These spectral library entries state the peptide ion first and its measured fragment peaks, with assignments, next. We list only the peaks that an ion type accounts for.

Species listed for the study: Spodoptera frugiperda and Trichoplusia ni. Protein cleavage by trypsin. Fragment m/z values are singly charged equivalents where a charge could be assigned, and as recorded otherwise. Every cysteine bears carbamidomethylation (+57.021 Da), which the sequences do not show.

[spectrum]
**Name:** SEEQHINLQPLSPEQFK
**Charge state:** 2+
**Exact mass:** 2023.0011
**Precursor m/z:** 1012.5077
x=120.08 y=3 Imm-F / x=217.08 y=6 b2 / x=355.16 y=19 PEQ internal / x=405.22 y=6 y3-NH3 / x=422.24 y=6 y3
x=583.25 y=15 a5 / x=611.24 y=44 b5 / x=648.34 y=61 y5 / x=724.33 y=25 b6 / x=735.36 y=23 y6
x=838.37 y=24 b7 / x=945.50 y=100 y8 / x=951.46 y=23 b8 / x=1056.53 y=11 y9-NH3 / x=1079.52 y=52 b9
x=1300.69 y=26 y11 / x=1413.77 y=7 y12
Confidence: high, 99%